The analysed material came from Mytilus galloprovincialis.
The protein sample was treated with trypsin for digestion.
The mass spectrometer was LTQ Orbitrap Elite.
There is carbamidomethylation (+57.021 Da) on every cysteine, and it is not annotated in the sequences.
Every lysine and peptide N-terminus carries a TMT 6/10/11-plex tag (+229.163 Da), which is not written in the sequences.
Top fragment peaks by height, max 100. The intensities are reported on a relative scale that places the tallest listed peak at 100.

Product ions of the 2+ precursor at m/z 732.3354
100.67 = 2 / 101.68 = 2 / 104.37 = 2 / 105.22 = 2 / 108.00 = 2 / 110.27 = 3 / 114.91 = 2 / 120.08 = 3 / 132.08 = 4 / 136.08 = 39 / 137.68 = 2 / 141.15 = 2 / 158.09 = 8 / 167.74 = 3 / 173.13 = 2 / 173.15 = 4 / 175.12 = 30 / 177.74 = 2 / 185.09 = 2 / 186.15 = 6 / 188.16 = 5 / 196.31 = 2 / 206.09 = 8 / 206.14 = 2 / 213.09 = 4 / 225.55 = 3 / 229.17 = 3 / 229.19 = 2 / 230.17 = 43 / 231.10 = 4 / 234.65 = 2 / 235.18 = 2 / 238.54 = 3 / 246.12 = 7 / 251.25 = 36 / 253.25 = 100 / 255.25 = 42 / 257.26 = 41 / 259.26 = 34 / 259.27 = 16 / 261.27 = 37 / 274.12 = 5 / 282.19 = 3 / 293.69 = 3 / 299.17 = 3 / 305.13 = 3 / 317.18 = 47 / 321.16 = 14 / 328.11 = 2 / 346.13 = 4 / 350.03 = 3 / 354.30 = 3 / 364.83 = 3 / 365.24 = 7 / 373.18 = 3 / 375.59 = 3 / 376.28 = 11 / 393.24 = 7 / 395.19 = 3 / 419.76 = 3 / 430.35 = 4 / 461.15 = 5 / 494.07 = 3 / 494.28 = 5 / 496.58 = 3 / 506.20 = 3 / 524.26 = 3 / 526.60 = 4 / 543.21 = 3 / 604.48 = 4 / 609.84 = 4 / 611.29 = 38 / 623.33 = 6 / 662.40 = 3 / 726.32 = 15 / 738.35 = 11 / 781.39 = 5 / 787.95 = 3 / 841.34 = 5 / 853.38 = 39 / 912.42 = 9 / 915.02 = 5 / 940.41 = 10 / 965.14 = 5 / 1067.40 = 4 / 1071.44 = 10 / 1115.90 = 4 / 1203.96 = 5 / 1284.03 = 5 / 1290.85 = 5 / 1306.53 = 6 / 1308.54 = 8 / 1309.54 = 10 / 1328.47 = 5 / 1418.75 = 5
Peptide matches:
1. YTEDDSWYR | 99%
Modifications: only the fixed ones
Calculated mass: 1462.6568 Da
Precursor mass error: -0.4 ppm
Bond coverage: 7 of 8
Protein match: Tudor domain-containing protein 1/4/6/7 (MGAL_10B019695, A0A8B6FKG4)
Location: 1885-1893
Taxon: Mytilus galloprovincialis
Neutral mass: 1462.656 Da
Interpreted peaks:
  230.17 tag ion
  136.08 imm Y
  853.38 b5
  611.29 y4
  175.12 y1
  726.32 y5
  321.16 y2-NH3
  738.35 b4
  940.41 b6
  1071.44 y8
  912.42 a6
  158.09 y1-NH3
  365.24 a1
  393.24 b1
  623.33 b3
  494.28 b2
  461.15 internal TEDD
  841.34 y6
  346.13 internal TED
  524.26 y3